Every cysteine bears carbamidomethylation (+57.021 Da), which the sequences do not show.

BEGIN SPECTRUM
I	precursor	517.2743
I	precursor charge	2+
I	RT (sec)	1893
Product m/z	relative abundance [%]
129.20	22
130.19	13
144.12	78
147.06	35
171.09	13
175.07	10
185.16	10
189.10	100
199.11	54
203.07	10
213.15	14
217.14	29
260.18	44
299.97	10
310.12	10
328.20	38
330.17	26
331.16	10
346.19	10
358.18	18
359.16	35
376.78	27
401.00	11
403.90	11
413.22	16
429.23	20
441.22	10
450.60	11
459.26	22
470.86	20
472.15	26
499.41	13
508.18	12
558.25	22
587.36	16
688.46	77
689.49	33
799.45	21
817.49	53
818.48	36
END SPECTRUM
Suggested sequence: DTETDIVLK
Conf.: very strong, 99%
Molecular formula: C44H76N10O18 | Monoisotopic mass: 1032.5339 Da | Precursor mass error: +0.1 ppm | Intensity explained: 55% | Bonds covered: 6 of 8 | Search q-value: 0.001 | Residues whose order the peaks leave open: D1-T2, D5-I6
Fragment assignments: 147.06 = y1, 189.10 = a2, 199.11 = b2-H2O, 217.14 = b2, 260.18 = y2, 346.19 = b3, 359.16 = y3, 429.23 = b4-H2O, 508.18 = precursor-H2O 2+, 587.36 = y5, 688.46 = y6, 689.49 = y6 iso1, 799.45 = y7-H2O, 817.49 = y7, 818.48 = y7 iso1

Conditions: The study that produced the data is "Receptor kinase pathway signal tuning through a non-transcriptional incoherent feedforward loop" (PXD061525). The sample derives from Arabidopsis thaliana. Experimental condition: treatment: CLE45 peptide; material: seedlings; dose: 20 nM; time: 2 h treatment; extract: anti-GFP immunoprecipitate, MAKR5 gel band 60-100 kDa. Digestion protease: trypsin. Acquisition instrument: Orbitrap Fusion. The fragment scans are low resolution (about ±0.5 m/z).